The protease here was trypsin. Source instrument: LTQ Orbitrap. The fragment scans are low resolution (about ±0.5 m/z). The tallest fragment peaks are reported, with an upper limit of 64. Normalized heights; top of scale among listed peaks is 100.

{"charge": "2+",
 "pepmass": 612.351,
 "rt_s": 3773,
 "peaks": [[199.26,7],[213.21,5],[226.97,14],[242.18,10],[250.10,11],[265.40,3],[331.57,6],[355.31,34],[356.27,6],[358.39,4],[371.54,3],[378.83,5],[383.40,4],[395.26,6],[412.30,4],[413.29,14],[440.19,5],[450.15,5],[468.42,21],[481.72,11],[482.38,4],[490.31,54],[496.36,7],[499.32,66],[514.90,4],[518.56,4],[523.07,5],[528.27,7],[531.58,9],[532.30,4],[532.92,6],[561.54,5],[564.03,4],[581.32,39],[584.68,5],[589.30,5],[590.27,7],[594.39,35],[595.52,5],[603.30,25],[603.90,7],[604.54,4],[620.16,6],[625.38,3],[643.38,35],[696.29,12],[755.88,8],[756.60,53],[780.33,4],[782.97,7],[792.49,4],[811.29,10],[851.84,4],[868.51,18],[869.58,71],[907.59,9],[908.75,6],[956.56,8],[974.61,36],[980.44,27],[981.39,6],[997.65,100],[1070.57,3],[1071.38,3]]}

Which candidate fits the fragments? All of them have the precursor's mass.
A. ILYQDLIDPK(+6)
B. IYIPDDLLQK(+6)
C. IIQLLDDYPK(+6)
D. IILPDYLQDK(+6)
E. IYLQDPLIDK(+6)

IIQLLDDYPK(+6), candidate C. In terms of matched b and y ions, the counts are 7 for A, 1 for B, 17 for C, 5 for D and 3 for E.

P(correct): 99%
Peak labels: 199.26: a2; 226.97: b2; 250.10: y2; 355.31: b3; 356.27: b3 iso1; 378.83: y6++; 395.26: y3-H2O; 413.29: y3; 468.42: b4; 499.32: y8++; 528.27: y4; 581.32: b5; 603.30: prec-H2O++; 625.38: y5-H2O; 643.38: y5; 696.29: b6; 756.60: y6; 811.29: b7; 869.58: y7; 956.56: b8-H2O; 974.61: b8; 980.44: y8-NH3; 981.39: y8-NH3 iso1; 997.65: y8